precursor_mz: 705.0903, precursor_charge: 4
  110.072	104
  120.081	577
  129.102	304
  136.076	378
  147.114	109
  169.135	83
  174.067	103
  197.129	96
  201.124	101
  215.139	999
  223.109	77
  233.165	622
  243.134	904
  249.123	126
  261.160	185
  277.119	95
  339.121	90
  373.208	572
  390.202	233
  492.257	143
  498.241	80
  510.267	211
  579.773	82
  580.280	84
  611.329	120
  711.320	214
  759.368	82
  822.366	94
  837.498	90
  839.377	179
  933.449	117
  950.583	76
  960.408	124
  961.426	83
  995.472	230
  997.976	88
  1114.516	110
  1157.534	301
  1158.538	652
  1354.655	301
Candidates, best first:
1. IEFISTM(+15.99)EGYKYPVYGVQWHPEK - 90%
PTMs: oxidation on M7; Formula: C133H189N29O37S; Error: -7.1 ppm; Share of listed intensity explained: 63%; Protein: Gamma-glutamyl hydrolase (GGH, Q92820); Position in protein: 225-247; Order not fixed by the main ion series: I1-E2, I4-W19, P21-E22
Labelled peaks: 147.11 (y1) | 373.21 (y3) | 510.27 (y4) | 243.13 (b2) | 390.20 (b3) | 129.10 (y1-H2O) | 492.26 (y4-H2O) | 215.14 (a2) | 169.14 (internal PV-CO) | 197.13 (internal PV) | 201.12 (internal IS) | 233.17 (internal FI-CO) | 249.12 (internal EF-CO) | 261.16 (internal FI) | 277.12 (internal EF) | 110.07 (imm. H) | 120.08 (imm. F) | 136.08 (imm. Y)

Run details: The sample was taken from Homo sapiens. The enzyme used for digestion was trypsin. Fragmentation | HCD.